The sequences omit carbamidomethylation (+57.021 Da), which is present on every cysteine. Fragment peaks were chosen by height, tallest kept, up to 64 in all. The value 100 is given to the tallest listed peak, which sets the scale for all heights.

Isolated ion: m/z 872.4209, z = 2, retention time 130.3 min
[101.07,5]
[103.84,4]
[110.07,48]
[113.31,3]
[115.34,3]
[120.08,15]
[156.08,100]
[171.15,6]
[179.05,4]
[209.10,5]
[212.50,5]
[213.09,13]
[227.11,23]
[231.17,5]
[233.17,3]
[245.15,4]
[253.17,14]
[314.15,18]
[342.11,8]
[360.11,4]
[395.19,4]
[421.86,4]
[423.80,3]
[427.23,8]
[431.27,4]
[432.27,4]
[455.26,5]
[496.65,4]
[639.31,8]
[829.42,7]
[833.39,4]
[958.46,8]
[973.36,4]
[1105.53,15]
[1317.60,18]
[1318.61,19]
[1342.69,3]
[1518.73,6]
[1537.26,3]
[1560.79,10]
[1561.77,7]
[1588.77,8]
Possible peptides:
1. LRFPAEDEFPDLSAH | 0.99
PTMs: none | Precursor mass error: +0.5 ppm | Share of listed intensity explained: 73% | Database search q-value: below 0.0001 | Protein match: Creatine kinase B-type (CKB, P12277) | Protein positions: 12-26 | Organism: Homo sapiens | Termini: one end was not made by the enzyme | Order not fixed by the main ion series: L1-D7, P10-D11
Peak identities: y1 (156.08), y2 (227.11), y3 (314.15), y4 (427.23), y6 (639.31), b7 (829.42), b8 (958.46), b9 (1105.53), b11 (1317.60), b14 (1588.77), y2-H2O (209.10), b2-NH3 (253.17), int(PD) (213.09), immonium H (110.07), immonium F (120.08), b11 13C (1318.61)

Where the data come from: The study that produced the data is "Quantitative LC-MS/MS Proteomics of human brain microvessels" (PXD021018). Biological source: Homo sapiens. Sample details: material: brain microvessels; extract: tryptic peptides (FASP). The proteins had been digested by trypsin. Run on Q Exactive HF, fragmented with HCD.